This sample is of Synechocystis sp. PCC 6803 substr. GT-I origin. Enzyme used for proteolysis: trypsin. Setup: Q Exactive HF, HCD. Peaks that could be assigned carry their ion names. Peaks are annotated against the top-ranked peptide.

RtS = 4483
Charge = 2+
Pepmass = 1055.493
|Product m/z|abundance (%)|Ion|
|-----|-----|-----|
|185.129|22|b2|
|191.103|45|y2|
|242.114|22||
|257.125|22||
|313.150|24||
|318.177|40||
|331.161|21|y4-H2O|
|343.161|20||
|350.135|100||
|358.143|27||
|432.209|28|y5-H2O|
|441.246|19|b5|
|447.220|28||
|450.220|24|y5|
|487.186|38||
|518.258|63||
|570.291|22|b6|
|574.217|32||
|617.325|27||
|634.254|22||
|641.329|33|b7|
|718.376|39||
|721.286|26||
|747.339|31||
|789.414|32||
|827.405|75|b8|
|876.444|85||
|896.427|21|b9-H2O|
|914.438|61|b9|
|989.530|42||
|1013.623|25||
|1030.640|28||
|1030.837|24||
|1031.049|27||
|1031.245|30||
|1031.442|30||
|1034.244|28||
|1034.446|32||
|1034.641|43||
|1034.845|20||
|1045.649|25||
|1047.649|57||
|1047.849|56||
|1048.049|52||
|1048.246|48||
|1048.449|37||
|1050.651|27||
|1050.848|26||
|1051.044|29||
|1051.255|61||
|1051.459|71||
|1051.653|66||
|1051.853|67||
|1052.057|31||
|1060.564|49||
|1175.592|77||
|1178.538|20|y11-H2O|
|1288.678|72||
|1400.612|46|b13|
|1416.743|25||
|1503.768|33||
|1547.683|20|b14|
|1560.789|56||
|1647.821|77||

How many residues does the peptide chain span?
Residues: 20.

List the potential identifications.
ALAGQEAWSPMEEFLTGTTA
Reliability: almost certain

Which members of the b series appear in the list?
b2, b5, b6, b7, b8, b9, b13 and b14.

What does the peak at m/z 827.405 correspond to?
The signal at m/z 827.405 is annotated b8: the first 8 residues (ALAGQEAW), charge 1+.

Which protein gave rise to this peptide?
Large ribosomal subunit protein uL10 (rplJ, P23350), residues 63 to 82.

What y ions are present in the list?
y2 and y5.